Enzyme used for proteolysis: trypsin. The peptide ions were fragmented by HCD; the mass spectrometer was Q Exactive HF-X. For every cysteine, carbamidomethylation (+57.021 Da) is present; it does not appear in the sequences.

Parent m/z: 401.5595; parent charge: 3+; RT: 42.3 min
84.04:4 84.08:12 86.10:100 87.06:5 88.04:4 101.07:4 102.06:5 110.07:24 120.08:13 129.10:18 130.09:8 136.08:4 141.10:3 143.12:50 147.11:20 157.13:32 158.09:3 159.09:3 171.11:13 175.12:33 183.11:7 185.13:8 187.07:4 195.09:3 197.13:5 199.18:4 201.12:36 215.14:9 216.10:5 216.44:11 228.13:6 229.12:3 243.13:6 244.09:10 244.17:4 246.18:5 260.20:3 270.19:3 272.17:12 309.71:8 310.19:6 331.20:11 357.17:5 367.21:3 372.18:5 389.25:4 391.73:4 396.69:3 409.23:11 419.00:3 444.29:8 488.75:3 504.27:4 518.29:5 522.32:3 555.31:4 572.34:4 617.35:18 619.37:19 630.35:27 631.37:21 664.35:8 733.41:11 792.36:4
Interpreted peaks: 86.10 (imm(L/I)), 175.12 (y1), 110.07 (imm(H)), 619.37 (y5), 272.17 (y2), 409.23 (y3), 733.41 (y6), 310.19 (y5++), 228.13 (b2), 357.17 (b3), 87.06 (imm(N)), 102.06 (imm(E)), 84.04 (imm(E-H2O)), 158.09 (y1-NH3), 367.21 (y6++), 522.32 (y4)
Best match: INEINPIHPR 99%
Formula: C53H87N17O15; Theoretical neutral mass: 1201.6568 Da; Precursor error: -0.1 ppm; Backbone bonds with an ion: 8 of 9